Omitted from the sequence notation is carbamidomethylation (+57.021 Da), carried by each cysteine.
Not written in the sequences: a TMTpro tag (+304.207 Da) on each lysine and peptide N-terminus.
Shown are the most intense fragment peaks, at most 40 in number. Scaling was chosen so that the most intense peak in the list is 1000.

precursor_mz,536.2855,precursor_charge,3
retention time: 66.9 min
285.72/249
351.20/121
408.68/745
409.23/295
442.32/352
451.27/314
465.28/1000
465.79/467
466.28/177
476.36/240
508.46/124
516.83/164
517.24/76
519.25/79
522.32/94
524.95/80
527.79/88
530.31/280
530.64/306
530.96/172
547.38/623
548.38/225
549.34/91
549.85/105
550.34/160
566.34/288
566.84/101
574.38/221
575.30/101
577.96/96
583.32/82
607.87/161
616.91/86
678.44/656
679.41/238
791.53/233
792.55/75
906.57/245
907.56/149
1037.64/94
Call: HQMDLMATLSR
Match confidence: 99%
Chemical formula: C61[13C]7H116N18[15N]2O20S2
Theoretical neutral mass: 1605.8292 Da
Mass error: +3.4 ppm
Share of listed intensity explained: 67%
Observed mass: 1605.835 Da
Ions assigned: b2++ 285.72, b3++ 351.20, b4++ 408.68, b1 442.32, b5++ 465.28, y4 476.36, y9++ 519.25, b6++ 530.96, y5 547.38, y5 isotope 548.38, b7++ 566.34, y10-H2O++ 574.38, y10++ 583.32, b8-H2O++ 607.87, b8++ 616.91, y6 678.44, y6 isotope 679.41, y7 791.53, y7 isotope 792.55, y8 906.57, y8 isotope 907.56, y9 1037.64

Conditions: The sample was sourced from Macaca mulatta. Recorded for this sample: run type: fraction series; material: seminal fluid; mixed conditions: pre-THC, moderate THC, heavy THC and post-discontinuation samples plus pooled reference. Proteins were proteolysed with trypsin. MS used: Orbitrap Fusion. The fragment scans are low resolution (about ±0.5 m/z).